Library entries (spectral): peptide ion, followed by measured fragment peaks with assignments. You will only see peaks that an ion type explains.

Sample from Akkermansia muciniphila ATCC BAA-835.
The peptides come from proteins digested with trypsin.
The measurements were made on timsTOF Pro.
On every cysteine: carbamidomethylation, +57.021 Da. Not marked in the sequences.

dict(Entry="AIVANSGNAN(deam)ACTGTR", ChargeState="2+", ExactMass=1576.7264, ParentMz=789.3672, x=[284.197, 333.189, 355.232, 434.240, 452.249, 539.288, 555.232, 556.310, 594.266, 603.747, 612.259, 638.778, 647.773, 665.298, 688.800, 697.311, 745.343, 753.847, 780.327, 798.406, 851.364, 965.418, 1022.438, 1109.466, 1223.488, 1224.495, 1577.730], rel_int=[15, 3, 9, 4, 3, 4, 2, 3, 6, 2, 6, 2, 13, 6, 8, 16, 4, 3, 18, 5, 6, 4, 6, 10, 4, 4, 100], ann=["b3", "y3", "b4", "y4", "b5-NH3", "b6-NH3", "y11 2+", "b6", "y5", "y12-NH3 2+", "y12 2+", "y13-H2O 2+", "y13 2+", "y6", "y14-NH3 2+", "y14 2+", "y15-NH3 2+", "y15 2+", "y7", "b9", "y8", "y9", "y10", "y11", "y12", "y12 isotope", "parent"])
ID confidence: high

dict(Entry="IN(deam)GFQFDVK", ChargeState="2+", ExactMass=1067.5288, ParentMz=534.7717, x=[229.120, 246.182, 320.123, 361.208, 391.160, 448.181, 508.275, 561.264, 636.333, 783.401, 823.359, 840.422, 937.432, 955.452, 1068.534], rel_int=[1, 4, 2, 4, 2, 3, 9, 1, 10, 7, 9, 13, 6, 100, 30], ann=["b2", "y2", "int. N(deam)GF", "y3", "int. QFD", "int. N(deam)GFQ", "y4", "b5", "y5", "y6", "b7", "y7", "y8-H2O", "y8", "parent"])
ID confidence: high

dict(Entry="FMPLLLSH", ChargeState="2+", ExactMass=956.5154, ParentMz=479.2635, x=[225.098, 243.110, 251.120, 324.229, 338.178, 356.199, 437.310, 451.264, 469.274, 524.339, 564.344, 582.357, 661.402, 679.411, 810.452], rel_int=[2, 8, 14, 24, 5, 5, 10, 2, 32, 7, 4, 20, 3, 100, 2], ann=["y2-H2O", "y2", "a2", "int. PLL", "y3-H2O", "y3", "int. PLLL", "y4-H2O", "y4", "int. PLLLS", "y5-H2O", "y5", "y6-H2O", "y6", "y7"])
ID confidence: high

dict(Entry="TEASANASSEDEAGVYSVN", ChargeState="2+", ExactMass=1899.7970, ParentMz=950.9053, x=[302.129, 319.158, 482.225, 556.232, 574.237, 581.287, 627.263, 645.283, 709.353, 732.315, 801.337, 838.389, 931.381, 942.399, 948.399, 1419.592, 1582.648, 1651.666, 1750.736], rel_int=[6, 18, 82, 14, 12, 19, 8, 30, 25, 24, 12, 8, 9, 13, 13, 12, 69, 99, 100], ann=["b3", "y3", "y4", "b6-H2O", "b6", "y5", "b7-H2O", "b7", "y7", "b8", "b9-H2O", "y8", "b10-NH3", "parent-NH3 2+", "b10", "b15", "b16", "b17-H2O", "b18-H2O"])
ID confidence: high